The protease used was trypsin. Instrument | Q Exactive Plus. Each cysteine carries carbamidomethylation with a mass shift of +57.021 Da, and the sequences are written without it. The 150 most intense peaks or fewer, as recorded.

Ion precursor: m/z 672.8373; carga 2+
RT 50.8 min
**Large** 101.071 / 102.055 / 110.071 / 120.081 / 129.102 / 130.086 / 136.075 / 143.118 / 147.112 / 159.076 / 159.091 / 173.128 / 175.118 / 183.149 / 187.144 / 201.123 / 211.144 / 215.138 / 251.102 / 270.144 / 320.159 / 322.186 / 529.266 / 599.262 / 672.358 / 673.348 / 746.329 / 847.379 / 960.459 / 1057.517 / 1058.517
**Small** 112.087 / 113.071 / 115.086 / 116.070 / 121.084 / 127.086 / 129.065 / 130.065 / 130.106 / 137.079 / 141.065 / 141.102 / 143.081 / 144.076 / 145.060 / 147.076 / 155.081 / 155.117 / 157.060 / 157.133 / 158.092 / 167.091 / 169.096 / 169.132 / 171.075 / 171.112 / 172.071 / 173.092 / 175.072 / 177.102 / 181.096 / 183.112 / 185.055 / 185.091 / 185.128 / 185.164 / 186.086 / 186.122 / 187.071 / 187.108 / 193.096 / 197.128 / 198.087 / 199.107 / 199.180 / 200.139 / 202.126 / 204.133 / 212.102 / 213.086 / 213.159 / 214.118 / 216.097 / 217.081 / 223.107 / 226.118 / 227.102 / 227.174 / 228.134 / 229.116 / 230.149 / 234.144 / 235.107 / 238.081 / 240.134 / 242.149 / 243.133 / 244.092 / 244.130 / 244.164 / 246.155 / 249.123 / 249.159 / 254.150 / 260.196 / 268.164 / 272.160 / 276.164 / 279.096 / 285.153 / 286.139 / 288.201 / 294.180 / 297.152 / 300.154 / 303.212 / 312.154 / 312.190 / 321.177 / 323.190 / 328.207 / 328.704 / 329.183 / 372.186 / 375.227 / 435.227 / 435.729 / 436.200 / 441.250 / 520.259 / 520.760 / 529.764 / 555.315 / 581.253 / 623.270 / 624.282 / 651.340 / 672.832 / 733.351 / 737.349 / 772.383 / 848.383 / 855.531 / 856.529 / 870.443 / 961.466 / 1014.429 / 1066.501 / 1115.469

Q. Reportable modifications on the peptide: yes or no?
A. Nope.

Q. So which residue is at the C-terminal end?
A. The residue is lysine (K).

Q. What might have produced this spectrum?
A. SSIPLTFYDSSK (99%)

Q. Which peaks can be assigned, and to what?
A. {"129.102": "y1-H2O", "120.081": "imm F", "1057.517": "y9", "136.075": "imm Y", "847.379": "y7", "147.112": "y1", "1058.517": "y9 13C", "130.086": "y1-NH3", "960.459": "y8", "529.266": "y9++", "270.144": "b3-H2O", "746.329": "y6", "599.262": "y5", "321.177": "y3", "848.383": "y7 13C", "312.190": "int PLT", "175.072": "b2", "436.200": "y4", "520.259": "y9-H2O++", "737.349": "int PLTFYD", "157.060": "b2-H2O", "672.832": "parent++", "520.760": "y9-H2O++ 13C", "147.076": "a2", "961.466": "y8 13C", "294.180": "int PLT-H2O", "234.144": "y2", "529.764": "y9++ 13C", "121.084": "imm F 13C", "130.106": "y1-H2O 13C", "137.079": "imm Y 13C", "581.253": "y5-H2O"}

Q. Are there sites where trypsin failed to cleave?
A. None present.

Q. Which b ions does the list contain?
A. b2.